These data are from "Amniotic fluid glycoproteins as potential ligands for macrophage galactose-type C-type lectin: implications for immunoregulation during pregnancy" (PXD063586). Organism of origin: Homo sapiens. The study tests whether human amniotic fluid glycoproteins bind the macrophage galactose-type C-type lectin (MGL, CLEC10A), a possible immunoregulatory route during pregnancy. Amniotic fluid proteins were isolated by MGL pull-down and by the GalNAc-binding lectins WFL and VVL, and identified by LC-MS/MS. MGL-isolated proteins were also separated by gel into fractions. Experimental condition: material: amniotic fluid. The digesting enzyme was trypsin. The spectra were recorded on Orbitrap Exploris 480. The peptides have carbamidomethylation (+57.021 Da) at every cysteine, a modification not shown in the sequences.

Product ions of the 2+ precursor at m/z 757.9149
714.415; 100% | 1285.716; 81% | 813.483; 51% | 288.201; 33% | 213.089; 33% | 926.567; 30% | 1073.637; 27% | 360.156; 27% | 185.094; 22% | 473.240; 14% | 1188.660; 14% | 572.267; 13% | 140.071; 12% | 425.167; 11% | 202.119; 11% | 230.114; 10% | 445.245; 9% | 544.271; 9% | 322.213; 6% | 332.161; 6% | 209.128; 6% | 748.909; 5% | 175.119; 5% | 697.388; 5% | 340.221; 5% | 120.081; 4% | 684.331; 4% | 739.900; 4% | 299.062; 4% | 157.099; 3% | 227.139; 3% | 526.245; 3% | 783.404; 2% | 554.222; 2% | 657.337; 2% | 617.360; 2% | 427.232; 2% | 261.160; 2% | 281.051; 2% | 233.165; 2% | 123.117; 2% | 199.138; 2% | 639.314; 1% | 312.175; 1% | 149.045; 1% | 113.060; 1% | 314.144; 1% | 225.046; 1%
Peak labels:
mz,ion
714.415,y6
1285.716,y11
813.483,y7
288.201,y2
213.089,b2-NH3
926.567,y8
1073.637,y9
360.156,internal PDF
473.240,internal PDFI
1188.660,y10
425.167,b4-NH3
202.119,a2
230.114,b2
748.909,prec-H2O(2+)
175.119,y1
697.388,y6-NH3
120.081,immonium F
684.331,b6-H2O
783.404,b7-H2O
617.360,y5
261.160,internal FI
233.165,internal FI-CO
Likeliest peptide: QTPDFIVPLTDLR (prob. 0.99)
PTMs: none; Cleavages seen: 9 of 12; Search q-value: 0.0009; Source protein: Apolipoprotein B-100 (APOB, P04114); Protein positions: 2613-2625; Species: Homo sapiens; Measured neutral mass: 1513.815 Da; Peptide ends: one end was not made by the enzyme